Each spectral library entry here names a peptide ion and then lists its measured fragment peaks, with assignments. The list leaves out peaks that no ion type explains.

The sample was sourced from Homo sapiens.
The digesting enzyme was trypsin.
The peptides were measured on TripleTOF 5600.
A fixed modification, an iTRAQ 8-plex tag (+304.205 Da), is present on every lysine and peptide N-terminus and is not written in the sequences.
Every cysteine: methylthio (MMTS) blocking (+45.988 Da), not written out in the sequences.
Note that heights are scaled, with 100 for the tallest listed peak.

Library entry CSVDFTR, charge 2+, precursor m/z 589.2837
112.087	4	imm(R-17)
158.093	6	y1-17
175.121	27	y1
259.145	7	y2-17
423.236	48	y3
538.256	4	y4
755.338	19	b4
1177.565	100	parent
Confidence: probable

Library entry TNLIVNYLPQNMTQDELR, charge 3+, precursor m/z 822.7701
136.077	64	imm(Y)
175.120	23	y1
214.117	8	int VN
226.120	17	int PQ
288.207	18	y2
417.240	11	y3
520.309	30	b2
532.278	6	y4
633.390	100	b3
718.481	8	a4
746.471	64	b4
761.391	18	y6
845.536	10	b5
892.404	8	y7
959.585	61	b6
1006.453	13	y8
1122.655	16	b7
1134.531	7	y9
1214.549	7	y10-17
1231.570	89	y10
Confidence: secure

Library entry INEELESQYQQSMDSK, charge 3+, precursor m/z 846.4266
136.077	100	imm(Y)
292.127	45	int QY
305.212	36	intact tag
390.302	17	a1
418.297	86	b1
451.314	84	y1
532.327	42	b2
538.342	69	y2
653.367	71	y3
661.375	35	b3
784.413	52	y4
790.436	17	b4
871.439	59	y5
903.499	55	b5
982.470	21	y6-17
999.510	35	y6
1032.545	49	b6
1119.580	22	b7
1247.657	24	b8
Confidence: secure

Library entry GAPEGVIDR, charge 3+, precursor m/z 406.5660
175.119	43	y1
273.123	8	y2-17
284.125	8	int PEG
305.212	37	intact tag
362.233	100	b1
403.226	16	y3
433.268	55	b2
559.319	36	y5
670.358	9	y6-18
688.370	25	y6
Confidence: secure